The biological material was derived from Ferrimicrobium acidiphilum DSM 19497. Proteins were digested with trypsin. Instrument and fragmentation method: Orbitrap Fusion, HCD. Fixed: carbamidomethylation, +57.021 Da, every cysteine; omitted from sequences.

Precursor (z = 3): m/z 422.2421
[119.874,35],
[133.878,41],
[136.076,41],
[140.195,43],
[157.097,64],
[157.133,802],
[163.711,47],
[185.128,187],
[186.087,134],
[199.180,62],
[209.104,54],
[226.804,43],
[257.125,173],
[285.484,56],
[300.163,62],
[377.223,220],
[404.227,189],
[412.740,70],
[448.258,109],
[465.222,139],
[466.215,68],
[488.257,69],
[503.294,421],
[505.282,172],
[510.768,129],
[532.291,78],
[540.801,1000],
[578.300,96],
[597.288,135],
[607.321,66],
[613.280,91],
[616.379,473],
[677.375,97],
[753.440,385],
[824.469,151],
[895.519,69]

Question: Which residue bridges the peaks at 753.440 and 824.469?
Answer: Spacing 71.029 -> alanine (A), residue mass 71.037.

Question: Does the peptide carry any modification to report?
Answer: None.

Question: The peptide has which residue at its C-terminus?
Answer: R, that is, arginine.

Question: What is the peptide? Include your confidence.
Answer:
1. AIANAAHLVATGR (prob. 99%)

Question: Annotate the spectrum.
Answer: 540.801 [y11 2+] | 157.133 [a2] | 616.379 [y6] | 503.294 [y5] | 753.440 [y7] | 377.223 [y7 2+] | 404.227 [y4] | 185.128 [b2] | 257.125 [int ANA] | 505.282 [y10 2+] | 824.469 [y8] | 186.087 [int AN] | 448.258 [y9 2+] | 532.291 [y11-NH3 2+] | 412.740 [y8 2+] | 895.519 [y9] | 209.104 [int AH]